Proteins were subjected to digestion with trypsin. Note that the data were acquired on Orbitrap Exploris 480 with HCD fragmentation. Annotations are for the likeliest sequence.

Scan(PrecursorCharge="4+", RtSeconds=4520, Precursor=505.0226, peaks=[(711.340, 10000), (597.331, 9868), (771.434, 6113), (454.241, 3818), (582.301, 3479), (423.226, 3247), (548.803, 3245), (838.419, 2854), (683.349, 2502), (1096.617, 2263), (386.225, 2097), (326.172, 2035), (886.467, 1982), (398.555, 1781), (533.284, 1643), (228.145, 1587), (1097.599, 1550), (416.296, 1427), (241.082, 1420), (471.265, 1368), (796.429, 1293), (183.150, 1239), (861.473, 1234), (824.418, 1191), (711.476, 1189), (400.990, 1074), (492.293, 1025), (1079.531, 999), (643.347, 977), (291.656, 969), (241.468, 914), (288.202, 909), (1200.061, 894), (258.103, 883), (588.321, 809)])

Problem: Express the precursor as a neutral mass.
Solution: A neutral mass of 2016.061 Da follows from (m/z − 1.00728) × 4.

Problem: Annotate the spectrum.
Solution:
y3: 416.296
y6: 771.434
y6^2+: 386.225
y7: 886.467
y9: 1096.617
y9^2+: 548.803
y10^2+: 597.331
y10^3+: 398.555
b2: 228.145
b4: 454.241
b5: 582.301
b5^2+: 291.656
b6: 711.340
b7: 824.418
y10-18^2+: 588.321
y14-17^2+: 838.419
a6: 683.349
a7: 796.429
int. PLD: 326.172
int. PPLD: 423.226

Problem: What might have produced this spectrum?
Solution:
- RAPEQELPPLDPEEIRK, 0.99

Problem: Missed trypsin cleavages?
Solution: 2, after R1 and R16.

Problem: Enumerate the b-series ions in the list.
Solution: b2, b4, b5, b6 and b7.

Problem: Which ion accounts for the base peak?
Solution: The peak at m/z 711.340 is the ion b6, which here means the first 6 residues (RAPEQE), charge 1+.

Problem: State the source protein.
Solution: Ribonucleoprotein PTB-binding 1 (Raver1, Q9CW46), residues 30 to 46.